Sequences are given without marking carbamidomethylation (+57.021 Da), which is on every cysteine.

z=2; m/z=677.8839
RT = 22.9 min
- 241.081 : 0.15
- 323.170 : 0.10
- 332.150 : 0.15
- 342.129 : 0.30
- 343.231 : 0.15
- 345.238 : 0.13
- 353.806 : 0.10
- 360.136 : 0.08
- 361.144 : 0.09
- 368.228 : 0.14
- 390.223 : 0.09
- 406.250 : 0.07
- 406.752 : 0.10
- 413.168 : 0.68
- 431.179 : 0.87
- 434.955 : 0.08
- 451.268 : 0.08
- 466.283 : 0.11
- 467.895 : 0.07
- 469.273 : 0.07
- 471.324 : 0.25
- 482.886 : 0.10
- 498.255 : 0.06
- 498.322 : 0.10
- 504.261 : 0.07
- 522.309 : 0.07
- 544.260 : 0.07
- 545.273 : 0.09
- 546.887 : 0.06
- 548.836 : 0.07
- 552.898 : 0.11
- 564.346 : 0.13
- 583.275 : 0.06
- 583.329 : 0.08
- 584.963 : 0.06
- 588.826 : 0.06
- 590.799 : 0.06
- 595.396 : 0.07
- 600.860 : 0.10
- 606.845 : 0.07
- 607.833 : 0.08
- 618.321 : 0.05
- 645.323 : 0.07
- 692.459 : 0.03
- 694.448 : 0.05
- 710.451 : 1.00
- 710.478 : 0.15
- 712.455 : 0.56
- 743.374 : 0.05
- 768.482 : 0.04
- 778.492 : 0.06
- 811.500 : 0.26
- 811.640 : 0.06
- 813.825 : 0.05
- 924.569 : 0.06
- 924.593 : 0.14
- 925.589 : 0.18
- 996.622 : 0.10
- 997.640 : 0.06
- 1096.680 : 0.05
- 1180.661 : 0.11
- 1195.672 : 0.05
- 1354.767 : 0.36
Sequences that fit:
#1 [Acetyl]-TDTALTPAAKPVK 0.99
Modifications: acetylation on the N-terminus | Error: +2.1 ppm | Cleavages seen: 7 of 12 | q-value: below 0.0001 | Protein: ABC transporter, permease protein (BruAb1_0007, Q57G04) | Residues the ladder does not order: T1-D2, P7-A9, P11-K13
Peak identities: 710.451: y7 | 431.179: b4 | 413.168: b4-H2O | 342.129: b3-H2O | 811.500: y8 | 471.324: y4 | 343.231: y3 | 332.150: a3 | 241.081: b2-H2O | 924.593: y9 | 368.228: internal-PAAK | 564.346: internal-PAAKPV | 498.322: y10++ | 360.136: b3 | 406.250: y8++ | 544.260: b5 | 548.836: y11++ | 498.255: b10-NH3++ | 1096.680: y11

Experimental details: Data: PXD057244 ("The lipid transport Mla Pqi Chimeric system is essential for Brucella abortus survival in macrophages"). The specimen is from Brucella abortus. Sample conditions: material: cell lysate; extract: Strep-tag affinity pull-down of MpcA (MagStrep XT beads). Proteolysis: trypsin. Data acquired on timsTOF Pro.